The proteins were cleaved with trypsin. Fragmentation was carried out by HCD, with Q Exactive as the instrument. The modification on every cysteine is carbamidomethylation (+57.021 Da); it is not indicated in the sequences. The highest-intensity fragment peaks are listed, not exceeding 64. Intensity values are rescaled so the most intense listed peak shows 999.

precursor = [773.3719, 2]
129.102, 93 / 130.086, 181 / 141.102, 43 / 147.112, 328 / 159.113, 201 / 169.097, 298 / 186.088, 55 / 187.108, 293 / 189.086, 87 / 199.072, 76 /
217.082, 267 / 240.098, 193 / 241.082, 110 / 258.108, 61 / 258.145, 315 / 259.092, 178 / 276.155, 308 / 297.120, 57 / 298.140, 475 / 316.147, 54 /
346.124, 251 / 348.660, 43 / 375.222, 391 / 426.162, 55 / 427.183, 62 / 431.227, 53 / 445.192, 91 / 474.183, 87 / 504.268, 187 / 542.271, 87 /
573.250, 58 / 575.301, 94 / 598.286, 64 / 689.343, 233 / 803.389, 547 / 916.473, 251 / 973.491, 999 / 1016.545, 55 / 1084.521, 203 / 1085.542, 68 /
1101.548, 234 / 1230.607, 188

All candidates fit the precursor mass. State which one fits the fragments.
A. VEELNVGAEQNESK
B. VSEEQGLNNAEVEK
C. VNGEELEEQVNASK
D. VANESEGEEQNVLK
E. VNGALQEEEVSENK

B

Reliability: confident
Ion assignments: 129.102 is y(1)-H2O, 130.086 is y(1)-NH3, 147.112 is y(1), 159.113 is a(2), 169.097 is b(2)-H2O, 186.088 is int QG, 187.108 is b(2), 189.086 is int SE-CO, 199.072 is int SE-H2O, 217.082 is int SE, 240.098 is int EQ-H2O, 241.082 is int EE-H2O, 258.108 is int EQ, 258.145 is y(2)-H2O, 259.092 is int EE, 276.155 is y(2), 298.140 is b(3)-H2O, 316.147 is b(3), 346.124 is int SEE, 375.222 is y(3), 427.183 is b(4)-H2O, 445.192 is b(4), 474.183 is int SEEQ, 504.268 is y(4), 542.271 is y(10)-H2O++, 573.250 is b(5), 575.301 is y(5), 689.343 is y(6), 803.389 is y(7), 916.473 is y(8), 973.491 is y(9), 1084.521 is y(10)-NH3, 1101.548 is y(10)